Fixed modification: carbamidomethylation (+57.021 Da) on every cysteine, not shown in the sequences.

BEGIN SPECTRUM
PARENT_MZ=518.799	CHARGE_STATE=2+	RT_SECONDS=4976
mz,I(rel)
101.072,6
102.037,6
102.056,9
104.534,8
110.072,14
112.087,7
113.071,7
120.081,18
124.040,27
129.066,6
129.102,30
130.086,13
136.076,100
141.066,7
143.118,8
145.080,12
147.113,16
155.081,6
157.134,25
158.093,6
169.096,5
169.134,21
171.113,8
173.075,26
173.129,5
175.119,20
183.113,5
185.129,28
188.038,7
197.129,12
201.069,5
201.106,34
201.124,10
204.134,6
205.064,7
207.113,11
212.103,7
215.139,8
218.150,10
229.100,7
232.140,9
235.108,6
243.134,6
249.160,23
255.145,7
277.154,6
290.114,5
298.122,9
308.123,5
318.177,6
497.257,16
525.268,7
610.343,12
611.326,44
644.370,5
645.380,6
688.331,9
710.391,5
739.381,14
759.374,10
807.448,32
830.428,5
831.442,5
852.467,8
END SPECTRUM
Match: IALELGHAGR
Confidence: near certain, 99%
Molecular formula: C45H77N15O13 | Theoretical neutral mass: 1035.5825 Da | Explained intensity: 20% | Cleavages seen: 6 of 9 | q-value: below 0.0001 | Taxon: Bordetella bronchiseptica | Order not fixed by the main ion series: I1-A2, G6-A8
Fragment ions: 102.06 E immonium, 110.07 H immonium, 112.09 R-NH3 immonium, 157.13 a2, 158.09 y1-NH3, 175.12 y1, 185.13 b2, 232.14 y2, 497.26 y5, 610.34 y6, 739.38 y7, 852.47 y8

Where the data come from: Taxonomy: Bordetella bronchiseptica. Experimental condition: material: cells; medium: Stainer-Scholte medium. Proteolysis: trypsin. Data acquired on Q Exactive.